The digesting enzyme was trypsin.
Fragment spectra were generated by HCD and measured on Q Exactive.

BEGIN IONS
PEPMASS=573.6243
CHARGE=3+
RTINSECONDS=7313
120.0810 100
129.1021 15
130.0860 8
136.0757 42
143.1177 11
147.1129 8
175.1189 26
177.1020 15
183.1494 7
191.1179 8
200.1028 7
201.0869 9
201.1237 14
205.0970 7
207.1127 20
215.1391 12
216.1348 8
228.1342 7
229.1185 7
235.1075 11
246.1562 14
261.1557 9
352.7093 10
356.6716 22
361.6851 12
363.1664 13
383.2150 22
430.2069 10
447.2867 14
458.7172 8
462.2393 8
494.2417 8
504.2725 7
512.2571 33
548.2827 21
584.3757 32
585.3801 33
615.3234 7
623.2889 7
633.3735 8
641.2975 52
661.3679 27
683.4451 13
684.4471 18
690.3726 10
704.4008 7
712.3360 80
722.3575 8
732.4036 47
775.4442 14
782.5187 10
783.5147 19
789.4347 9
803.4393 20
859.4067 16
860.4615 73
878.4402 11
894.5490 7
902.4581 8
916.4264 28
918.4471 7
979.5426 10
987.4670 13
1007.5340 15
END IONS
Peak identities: y1 +R at 175.1189, y2 +A at 246.1562, y3 +H at 383.2150, y4 +E at 512.2571, y5 +E at 641.2975, y6 +A at 712.3360, y6^2 at 356.6716, y7 +F at 859.4067, y7^2 at 430.2069, y8 +G at 916.4264, y8^2 at 458.7172, y9 +A at 987.4670, b4 at 548.2827, b5 +L at 661.3679, b6 +A at 732.4036, b7 +A at 803.4393, b8 +G at 860.4615, b9 +F at 1007.5340, b9^2 at 504.2725, y4-18 at 494.2417, y5-18 at 623.2889, a5 at 633.3735, a6 at 704.4008, a7 at 775.4442, a9 at 979.5426, GF-28 internal at 177.1020, AAG internal at 200.1028, AE internal at 201.0869, DL-28 internal at 201.1237, GF internal at 205.0970, DL internal at 229.1185, Imm-F at 120.0810, Imm-Y at 136.0757
Plausible peptides:
1. YRDLLAAGFAEEHAR: 99%
Modified residues: none
Molecular formula: C76H115N23O23
Calculated mass: 1717.8536 Da
Precursor mass error: -1.5 ppm
Cleavages seen: 11 of 14
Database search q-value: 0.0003